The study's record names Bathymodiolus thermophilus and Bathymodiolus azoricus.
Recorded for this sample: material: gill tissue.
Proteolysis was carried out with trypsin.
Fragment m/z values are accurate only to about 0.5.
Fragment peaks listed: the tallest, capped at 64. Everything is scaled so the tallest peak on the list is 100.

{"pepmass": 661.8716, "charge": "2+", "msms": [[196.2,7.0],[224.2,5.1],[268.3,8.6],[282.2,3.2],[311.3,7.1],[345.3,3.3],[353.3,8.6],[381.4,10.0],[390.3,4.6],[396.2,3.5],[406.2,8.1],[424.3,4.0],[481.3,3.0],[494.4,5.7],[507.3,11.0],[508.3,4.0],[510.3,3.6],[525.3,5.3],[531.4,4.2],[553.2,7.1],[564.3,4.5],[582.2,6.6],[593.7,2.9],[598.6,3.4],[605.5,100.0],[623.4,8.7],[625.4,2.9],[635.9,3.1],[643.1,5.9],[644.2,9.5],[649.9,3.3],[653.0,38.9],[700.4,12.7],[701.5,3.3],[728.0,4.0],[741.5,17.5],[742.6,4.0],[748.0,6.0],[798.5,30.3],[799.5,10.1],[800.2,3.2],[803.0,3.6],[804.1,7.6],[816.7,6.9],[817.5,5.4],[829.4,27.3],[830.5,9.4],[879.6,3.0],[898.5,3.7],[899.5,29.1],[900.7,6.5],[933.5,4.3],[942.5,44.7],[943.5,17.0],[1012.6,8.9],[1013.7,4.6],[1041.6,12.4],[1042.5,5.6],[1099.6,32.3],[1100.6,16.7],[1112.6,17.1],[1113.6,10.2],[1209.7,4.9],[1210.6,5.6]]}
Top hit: IPAVLEFYGVSK
Assignment confidence: 0.99
Competing matches: none
Modified residues: none
Calculated mass: 1321.7282 Da
Intensity explained: 53%
Backbone bonds with an ion: 8 of 11
Observed mass: 1321.729 Da
Residues the ladder does not order: G9-K12
Explained peaks: 282.2 b3 | 353.3 a4 | 381.4 b4 | 390.3 y4 | 406.2 y7-H2O++ | 494.4 b5 | 553.2 y5 | 605.5 y11++ | 623.4 b6 | 653.0 precursor-H2O++ | 700.4 y6 | 701.5 y6 isotope | 829.4 y7 | 830.5 y7 isotope | 933.5 b8 | 942.5 y8 | 943.5 y8 isotope | 1041.6 y9 | 1042.5 y9 isotope | 1112.6 y10 | 1113.6 y10 isotope | 1209.7 y11